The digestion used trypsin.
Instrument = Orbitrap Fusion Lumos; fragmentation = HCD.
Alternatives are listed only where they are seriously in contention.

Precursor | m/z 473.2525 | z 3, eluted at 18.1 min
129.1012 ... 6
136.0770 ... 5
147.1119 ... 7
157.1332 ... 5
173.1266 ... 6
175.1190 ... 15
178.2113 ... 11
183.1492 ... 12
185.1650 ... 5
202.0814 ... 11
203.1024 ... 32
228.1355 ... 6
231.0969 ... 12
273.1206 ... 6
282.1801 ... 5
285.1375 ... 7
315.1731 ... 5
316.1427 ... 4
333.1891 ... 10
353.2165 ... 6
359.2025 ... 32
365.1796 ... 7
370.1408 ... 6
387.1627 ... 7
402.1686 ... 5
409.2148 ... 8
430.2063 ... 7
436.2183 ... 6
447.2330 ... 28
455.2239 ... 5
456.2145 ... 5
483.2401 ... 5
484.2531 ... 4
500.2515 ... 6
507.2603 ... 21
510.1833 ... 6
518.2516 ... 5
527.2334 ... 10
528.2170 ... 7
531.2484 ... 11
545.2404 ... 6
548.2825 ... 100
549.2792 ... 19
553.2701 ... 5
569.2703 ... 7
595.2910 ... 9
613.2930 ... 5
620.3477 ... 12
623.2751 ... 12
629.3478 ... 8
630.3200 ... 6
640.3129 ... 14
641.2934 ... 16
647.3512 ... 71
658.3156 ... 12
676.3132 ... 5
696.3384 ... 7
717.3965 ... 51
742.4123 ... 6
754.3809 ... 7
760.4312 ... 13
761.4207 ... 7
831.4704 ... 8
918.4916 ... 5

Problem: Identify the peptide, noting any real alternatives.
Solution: INSNASAIVTNSAR
Reliability: 99%

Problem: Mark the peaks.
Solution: y1 = 175.1190 | int NS = 202.0814 | b2 = 228.1355 | int SNA = 273.1206 | y3-H2O = 315.1731 | y3 = 333.1891 | int NSNA = 387.1627 | y4-NH3 = 430.2063 | y4 = 447.2330 | b5 = 500.2515 | y5-NH3 = 531.2484 | y5 = 548.2825 | b6-H2O = 569.2703 | y6-H2O = 629.3478 | y6-NH3 = 630.3200 | b7-H2O = 640.3129 | b7-NH3 = 641.2934 | y6 = 647.3512 | b7 = 658.3156 | y7-H2O = 742.4123 | b8-NH3 = 754.3809 | y7 = 760.4312 | y8 = 831.4704 | y9 = 918.4916

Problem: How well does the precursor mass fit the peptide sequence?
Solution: The calculated m/z equals 473.2513; accordingly, the error equals +2.5 ppm.

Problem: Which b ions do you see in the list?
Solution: b2, b5 and b7.